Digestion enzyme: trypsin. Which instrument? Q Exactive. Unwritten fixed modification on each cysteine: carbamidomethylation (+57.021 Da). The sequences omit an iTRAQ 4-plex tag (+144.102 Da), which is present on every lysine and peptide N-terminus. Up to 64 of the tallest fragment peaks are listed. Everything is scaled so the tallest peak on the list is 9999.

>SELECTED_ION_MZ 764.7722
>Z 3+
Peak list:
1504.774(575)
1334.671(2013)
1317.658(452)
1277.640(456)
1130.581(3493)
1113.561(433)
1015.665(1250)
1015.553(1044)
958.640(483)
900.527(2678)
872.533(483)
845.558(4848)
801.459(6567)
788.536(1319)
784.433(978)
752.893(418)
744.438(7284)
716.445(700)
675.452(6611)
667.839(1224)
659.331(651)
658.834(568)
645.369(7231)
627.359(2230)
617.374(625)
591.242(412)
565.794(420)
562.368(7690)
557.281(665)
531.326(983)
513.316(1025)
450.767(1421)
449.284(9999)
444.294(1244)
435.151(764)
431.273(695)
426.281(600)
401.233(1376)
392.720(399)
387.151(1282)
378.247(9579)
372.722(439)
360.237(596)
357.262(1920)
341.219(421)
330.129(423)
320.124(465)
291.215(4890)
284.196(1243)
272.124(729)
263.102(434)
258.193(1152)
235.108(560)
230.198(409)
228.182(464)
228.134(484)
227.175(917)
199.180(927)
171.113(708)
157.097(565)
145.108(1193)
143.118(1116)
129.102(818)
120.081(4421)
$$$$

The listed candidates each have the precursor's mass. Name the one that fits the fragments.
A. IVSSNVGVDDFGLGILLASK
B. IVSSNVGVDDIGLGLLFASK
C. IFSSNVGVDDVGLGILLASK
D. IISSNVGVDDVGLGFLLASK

A: IVSSNVGVDDFGLGILLASK. In terms of matched b and y ions, the counts are 22 for A, 13 for B, 13 for C and 6 for D.

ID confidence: secure, 99%
Peak labels: y1 291.215; y2 378.247; y3 449.284; y4 562.368; y5 675.452; y6 788.536; y7 845.558; y8 958.640; y9 1015.665; b1 258.193; b2 357.262; b3 444.294; b4 531.326; b5 645.369; b6 744.438; b7 801.459; b8 900.527; b9 1015.553; b10 1130.581; b11 1277.640; b12 1334.671; b14 1504.774; y2-H2O 360.237; y3-H2O 431.273; b3-H2O 426.281; b4-H2O 513.316; b5-H2O 627.359; b7-NH3 784.433; b10-NH3 1113.561; a1 230.198; a5 617.374; a6 716.445; a8 872.533; int VG-CO 129.102; int GL-CO 143.118; int VG 157.097; int GL 171.113; int IL-CO 199.180; int IL 227.175; int GLG 228.134; int DF-CO 235.108; int DF 263.102; int GVD 272.124; int LGI 284.196; int DFG 320.124; int VDD 330.129; int GLGI 341.219; int GVDD 387.151; int DDFG 435.151; imm. F 120.081; whole tag 145.108